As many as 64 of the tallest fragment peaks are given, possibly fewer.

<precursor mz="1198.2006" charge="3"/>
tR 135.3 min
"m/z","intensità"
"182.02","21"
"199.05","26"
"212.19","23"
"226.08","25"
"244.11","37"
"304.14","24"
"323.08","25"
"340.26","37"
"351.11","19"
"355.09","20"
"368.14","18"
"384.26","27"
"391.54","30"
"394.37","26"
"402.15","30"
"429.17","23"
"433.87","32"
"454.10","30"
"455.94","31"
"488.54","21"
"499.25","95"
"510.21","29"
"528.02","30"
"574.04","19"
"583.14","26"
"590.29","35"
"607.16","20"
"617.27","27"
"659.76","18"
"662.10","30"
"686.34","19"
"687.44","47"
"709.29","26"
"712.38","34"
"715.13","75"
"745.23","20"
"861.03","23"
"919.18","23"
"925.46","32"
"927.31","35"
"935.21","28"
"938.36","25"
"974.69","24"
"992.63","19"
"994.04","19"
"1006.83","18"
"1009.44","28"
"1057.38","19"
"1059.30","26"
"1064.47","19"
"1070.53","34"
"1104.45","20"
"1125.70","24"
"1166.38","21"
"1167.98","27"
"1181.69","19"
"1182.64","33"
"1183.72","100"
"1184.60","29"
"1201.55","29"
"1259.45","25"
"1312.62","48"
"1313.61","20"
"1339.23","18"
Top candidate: RNS[Phospho]NYPIEQDQFETSDYLESSAFEYPGGRL
Probability correct: 85%
Error: +9.2 ppm
Share of listed intensity explained: 38%
Backbone bonds with an ion: 11 of 29
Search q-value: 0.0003
Species: Saccharomyces cerevisiae
Observed mass: 3591.580 Da
What each peak is: b3-H3PO4 340.26, y4-H2O 384.26, y4 402.15, b4-H3PO4 454.10, y5 499.25, b8^2 528.02, b5-H3PO4 617.27, y6 662.10, b5 715.13, b7 925.46, y8 938.36, b16-H2O^2 994.04, y9 1009.44, b9 1182.64, y11 1183.72, y11+i 1184.60, y12 1312.62, y12+i 1313.61

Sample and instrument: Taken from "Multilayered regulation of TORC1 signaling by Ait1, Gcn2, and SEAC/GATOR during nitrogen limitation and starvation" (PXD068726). Material from Saccharomyces cerevisiae was analysed. Proteins reduced/alkylated (TCEP, iodoacetamide), digested with LysC then trypsin, C18 desalted, phosphopeptides enriched with Ti(IV)-IMAC (flow-through kept for total protein); label-free LC-MS/MS on Orbitrap Fusion Lumos. Cleavage enzyme: trypsin. Acquisition was done on Orbitrap Fusion Lumos. The fragment scans are low resolution (about ±0.5 m/z).